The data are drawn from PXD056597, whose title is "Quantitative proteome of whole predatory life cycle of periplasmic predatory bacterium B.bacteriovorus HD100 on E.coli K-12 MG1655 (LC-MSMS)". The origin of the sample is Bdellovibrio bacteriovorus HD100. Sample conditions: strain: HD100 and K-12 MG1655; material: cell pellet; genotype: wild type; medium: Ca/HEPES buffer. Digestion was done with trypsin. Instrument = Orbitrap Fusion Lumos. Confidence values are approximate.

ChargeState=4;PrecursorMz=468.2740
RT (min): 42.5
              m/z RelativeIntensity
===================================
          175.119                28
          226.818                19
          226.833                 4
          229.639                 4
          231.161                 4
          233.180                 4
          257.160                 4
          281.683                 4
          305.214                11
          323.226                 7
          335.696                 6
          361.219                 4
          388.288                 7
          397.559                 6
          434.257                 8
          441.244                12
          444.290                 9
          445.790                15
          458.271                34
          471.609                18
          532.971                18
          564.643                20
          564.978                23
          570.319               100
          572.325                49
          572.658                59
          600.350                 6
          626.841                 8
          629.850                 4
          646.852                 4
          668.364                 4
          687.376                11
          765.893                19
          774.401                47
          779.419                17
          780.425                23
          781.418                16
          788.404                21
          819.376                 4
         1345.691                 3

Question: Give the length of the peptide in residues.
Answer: Its length is 10 residues.

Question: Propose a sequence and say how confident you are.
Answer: [+304.2071]-RENFEK[+304.2071]PSVR
Est. probability: 99%
Other contenders: none in contention

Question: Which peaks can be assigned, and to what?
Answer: 175.119 -> y1 | 229.639 -> y4(2+) | 231.161 -> b1(2+) | 257.160 -> y2-NH3 | 305.214 -> whole tag | 361.219 -> y3 | 441.244 -> y4-NH3 | 445.790 -> y5(2+) | 458.271 -> y4 | 471.609 -> b6(3+) | 532.971 -> b8(3+) | 687.376 -> b3-NH3

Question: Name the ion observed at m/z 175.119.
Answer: For m/z 175.119, the assignment is y1: the last residue (R), charge 1+.

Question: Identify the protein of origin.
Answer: Small ribosomal subunit protein bS21 (rpsU, Q6MR60), residues 35 to 44.